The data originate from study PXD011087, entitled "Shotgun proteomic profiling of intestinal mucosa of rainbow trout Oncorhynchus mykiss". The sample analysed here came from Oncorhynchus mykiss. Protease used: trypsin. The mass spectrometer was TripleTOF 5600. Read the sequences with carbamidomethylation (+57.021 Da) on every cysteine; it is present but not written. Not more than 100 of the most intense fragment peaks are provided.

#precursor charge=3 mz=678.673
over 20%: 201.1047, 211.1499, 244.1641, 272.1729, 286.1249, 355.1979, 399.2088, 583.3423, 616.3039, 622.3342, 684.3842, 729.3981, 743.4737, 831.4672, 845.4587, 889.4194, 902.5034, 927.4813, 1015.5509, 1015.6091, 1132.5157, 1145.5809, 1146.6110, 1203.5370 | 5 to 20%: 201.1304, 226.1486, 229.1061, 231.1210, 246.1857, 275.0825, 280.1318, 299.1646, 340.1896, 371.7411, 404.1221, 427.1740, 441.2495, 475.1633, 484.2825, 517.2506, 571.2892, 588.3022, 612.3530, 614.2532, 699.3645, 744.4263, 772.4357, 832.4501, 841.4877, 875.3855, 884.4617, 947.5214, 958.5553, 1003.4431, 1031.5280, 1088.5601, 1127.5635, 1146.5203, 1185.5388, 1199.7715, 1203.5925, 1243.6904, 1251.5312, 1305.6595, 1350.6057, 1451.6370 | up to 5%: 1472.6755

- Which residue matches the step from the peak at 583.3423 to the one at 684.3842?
  Delta = 101.0419; match: threonine (T) (residue mass 101.0477).

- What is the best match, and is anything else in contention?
  KEGAMVLCGGEAFTPIEPK [0.99]

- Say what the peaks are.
  y2 at 244.16, y3-H2O at 355.20, int(CGGE) at 404.12, b5 at 517.25, y5 at 583.34, b6 at 616.30, y6 at 684.38, b7 at 729.40, y7 at 831.47, b8 at 889.42, y8 at 902.50, y9 at 1031.53, y10 at 1088.56, y11-H2O at 1127.56, b11 at 1132.52, y11 at 1145.58, b12-H2O at 1185.54, b12 at 1203.54, b13 at 1350.61, b14 at 1451.64